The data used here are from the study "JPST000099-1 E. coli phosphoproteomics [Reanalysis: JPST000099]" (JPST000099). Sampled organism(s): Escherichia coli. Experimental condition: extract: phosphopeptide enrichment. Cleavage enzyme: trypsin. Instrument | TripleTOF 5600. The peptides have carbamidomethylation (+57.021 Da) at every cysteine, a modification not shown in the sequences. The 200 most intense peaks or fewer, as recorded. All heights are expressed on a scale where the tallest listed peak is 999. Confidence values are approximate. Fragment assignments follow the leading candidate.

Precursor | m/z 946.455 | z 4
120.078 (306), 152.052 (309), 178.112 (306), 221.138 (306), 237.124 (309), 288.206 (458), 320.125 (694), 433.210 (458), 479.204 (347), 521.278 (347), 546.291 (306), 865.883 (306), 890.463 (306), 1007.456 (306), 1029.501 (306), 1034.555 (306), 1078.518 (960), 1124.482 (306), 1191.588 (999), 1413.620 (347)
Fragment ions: 288.206 y2; 320.125 b3; 433.210 b4; 546.291 b5; 1078.518 y9; 1191.588 y10
Peptide call: DGFLLTMTDDEGNIHELGTNTFGLISTQSEEEIR
Confidence in the match: possible, 60%
Could also be: other (possible, 40%)
Neutral mass: 3781.791 Da